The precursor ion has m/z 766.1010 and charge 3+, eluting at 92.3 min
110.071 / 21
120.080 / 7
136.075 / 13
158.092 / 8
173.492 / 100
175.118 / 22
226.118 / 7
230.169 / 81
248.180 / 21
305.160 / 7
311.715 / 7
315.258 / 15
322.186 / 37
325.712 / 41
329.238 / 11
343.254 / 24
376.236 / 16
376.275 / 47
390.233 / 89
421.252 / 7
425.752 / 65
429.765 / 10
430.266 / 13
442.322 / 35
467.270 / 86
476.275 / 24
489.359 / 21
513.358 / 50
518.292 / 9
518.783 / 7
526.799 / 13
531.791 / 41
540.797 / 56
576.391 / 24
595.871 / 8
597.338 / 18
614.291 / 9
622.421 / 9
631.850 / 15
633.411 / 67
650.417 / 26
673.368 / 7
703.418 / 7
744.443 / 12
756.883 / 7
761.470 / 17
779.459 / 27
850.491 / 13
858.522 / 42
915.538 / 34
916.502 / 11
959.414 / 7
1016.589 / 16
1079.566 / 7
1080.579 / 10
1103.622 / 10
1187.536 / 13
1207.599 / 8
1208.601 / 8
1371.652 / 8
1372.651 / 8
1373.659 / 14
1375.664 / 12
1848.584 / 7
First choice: (tmt)-VLAHEATELSTGPQGSLK(tmt) (0.99)
Theoretical neutral mass: 2295.2840 Da; Backbone bonds with an ion: 17 of 17
Ion assignments: 110.07 [immonium H], 226.12 [int. PQ], 230.17 [tag ion], 322.19 [int. LAH], 325.71 [b_4++], 329.24 [b_1+], 376.28 [y_1+], 390.23 [b_5++], 421.25 [y_6-NH3++], 425.75 [b_6++], 429.77 [y_6++], 442.32 [b_2+], 467.27 [b_7-H2O++], 476.28 [b_7++], 489.36 [y_2+], 513.36 [b_3+], 531.79 [b_8-H2O++], 540.80 [b_8++], 576.39 [y_3+], 597.34 [b_9++], 622.42 [a_4+], 631.85 [b_10-H2O++], 633.41 [y_4+], 650.42 [b_4+], 744.44 [y_5-NH3+], 761.47 [y_5+], 779.46 [b_5+], 850.49 [b_6+], 858.52 [y_6+], 915.54 [y_7+], 1016.59 [y_8+], 1080.58 [b_8+], 1103.62 [y_9+]

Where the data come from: Organism: Sus scrofa domesticus. Conditions of this sample: strain: Large White; material: myocardial tissue. Digestion of the proteins employed trypsin. Fragmentation: HCD; instrument: Orbitrap Fusion.